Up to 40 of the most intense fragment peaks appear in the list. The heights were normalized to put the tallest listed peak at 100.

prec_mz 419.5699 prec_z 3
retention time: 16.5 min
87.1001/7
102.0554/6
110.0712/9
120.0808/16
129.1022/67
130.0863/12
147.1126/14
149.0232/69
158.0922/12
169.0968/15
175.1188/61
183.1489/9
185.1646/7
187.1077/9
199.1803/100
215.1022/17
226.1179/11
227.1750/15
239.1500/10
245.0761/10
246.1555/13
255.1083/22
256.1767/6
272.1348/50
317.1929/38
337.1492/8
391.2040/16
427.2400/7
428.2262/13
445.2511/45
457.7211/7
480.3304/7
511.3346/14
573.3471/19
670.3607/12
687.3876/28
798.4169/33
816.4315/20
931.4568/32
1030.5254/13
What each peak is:
102.0554 E immonium
158.0922 y1-NH3
175.1188 y1
187.1077 internal VD-CO
199.1803 a2
215.1022 internal VD
227.1750 b2
245.0761 internal DE
246.1555 y2
317.1929 y3
427.2400 y4-H2O
428.2262 y4-NH3
445.2511 y4
457.7211 y8-NH3(2+)
573.3471 y5
670.3607 y6-NH3
687.3876 y6
798.4169 y7-H2O
816.4315 y7
931.4568 y8
1030.5254 y9
Putative peptide: LIVDENKQAAR
Confidence: 99%
Molecular formula: C53H93N17O18
Cleavages seen: 9 of 10
Protein match: Uncharacterized protein (BG04_2327, A0A0B6AU70)
Residues: 73-83
Precursor neutral mass: 1255.688 Da
Order taken from the database: none

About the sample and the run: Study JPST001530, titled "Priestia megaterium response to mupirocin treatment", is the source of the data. Origin (species): Priestia megaterium NBRC 15308 = ATCC 14581. Sample details: strain: NBRC 15308 (ATCC 14581). Protease used: trypsin. Which instrument? Q Exactive.